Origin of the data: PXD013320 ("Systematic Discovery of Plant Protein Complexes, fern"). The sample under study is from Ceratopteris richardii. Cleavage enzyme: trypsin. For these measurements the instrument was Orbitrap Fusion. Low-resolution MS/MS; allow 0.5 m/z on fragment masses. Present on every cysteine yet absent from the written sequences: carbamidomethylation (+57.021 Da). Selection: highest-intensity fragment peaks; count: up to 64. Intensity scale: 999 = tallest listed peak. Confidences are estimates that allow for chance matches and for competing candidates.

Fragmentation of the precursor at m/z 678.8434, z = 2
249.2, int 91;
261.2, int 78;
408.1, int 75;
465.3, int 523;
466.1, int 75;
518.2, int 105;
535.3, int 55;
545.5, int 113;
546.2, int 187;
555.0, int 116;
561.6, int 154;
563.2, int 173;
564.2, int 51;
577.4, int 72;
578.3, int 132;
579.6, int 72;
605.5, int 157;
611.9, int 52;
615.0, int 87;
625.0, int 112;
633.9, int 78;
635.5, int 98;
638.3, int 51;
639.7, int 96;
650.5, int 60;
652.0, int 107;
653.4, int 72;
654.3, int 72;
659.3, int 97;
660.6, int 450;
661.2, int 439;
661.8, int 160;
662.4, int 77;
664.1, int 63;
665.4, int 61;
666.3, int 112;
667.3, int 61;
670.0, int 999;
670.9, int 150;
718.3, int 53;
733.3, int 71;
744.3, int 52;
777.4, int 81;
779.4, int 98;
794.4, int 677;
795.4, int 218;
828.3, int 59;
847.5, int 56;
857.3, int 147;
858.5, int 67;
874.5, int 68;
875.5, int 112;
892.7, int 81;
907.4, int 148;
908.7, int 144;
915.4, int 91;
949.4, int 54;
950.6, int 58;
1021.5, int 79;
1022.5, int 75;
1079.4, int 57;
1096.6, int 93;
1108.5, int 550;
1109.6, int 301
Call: FTSNLDTLGFNK - high
Formula: C61H93N15O20
Error: +0.1 ppm
Intensity explained: 56%
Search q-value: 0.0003
Neutral mass: 1355.672 Da
Residues whose order the peaks leave open: D6-T7, N11-K12
Fragment assignments: {"b2": 249.2, "y2": 261.2, "y3": 408.1, "y4": 465.3, "y4 isotope": 466.1, "a5": 535.3, "b5-17": 546.2, "y10^2+": 555.0, "b5": 563.2, "b5 isotope": 564.2, "y5": 578.3, "y11^2+": 605.5, "precursor-18^2+": 670.0, "y7-17": 777.4, "b7": 779.4, "y7": 794.4, "y7 isotope": 795.4, "b8-18": 874.5, "b8-17": 875.5, "y8": 907.4, "b9": 949.4, "y9": 1021.5, "b10": 1096.6, "y10": 1108.5, "y10 isotope": 1109.6}